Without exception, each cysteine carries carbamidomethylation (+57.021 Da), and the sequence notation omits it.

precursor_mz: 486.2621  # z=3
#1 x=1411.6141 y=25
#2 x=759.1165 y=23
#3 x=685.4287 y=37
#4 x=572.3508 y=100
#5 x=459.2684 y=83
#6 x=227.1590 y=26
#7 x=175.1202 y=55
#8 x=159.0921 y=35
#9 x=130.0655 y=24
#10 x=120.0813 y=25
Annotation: 175.1202 = y(1) | 459.2684 = y(4) | 572.3508 = y(5) | 685.4287 = y(6) | 159.0921 = immonium W
Best match: EWQAAWLLNAVR
Confidence: probable, 90%
Lower-ranked matches: none
PTMs: none
Formula: C68H101N19O17
Error: +1.5 ppm
Bond coverage: 4 of 11
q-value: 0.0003
Protein: Deoxyribose-phosphate aldolase (Pden_3897, A1B8W9)
Organism: Paracoccus denitrificans

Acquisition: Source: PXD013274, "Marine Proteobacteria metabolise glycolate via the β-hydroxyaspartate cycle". This one is from Paracoccus denitrificans PD1222. Experimental condition: strain: PD1222; material: cells; time: mid-exponential phase; extract: SDS lysate, tryptic peptides (SP3). The proteins underwent trypsin digestion. Which instrument? Q Exactive.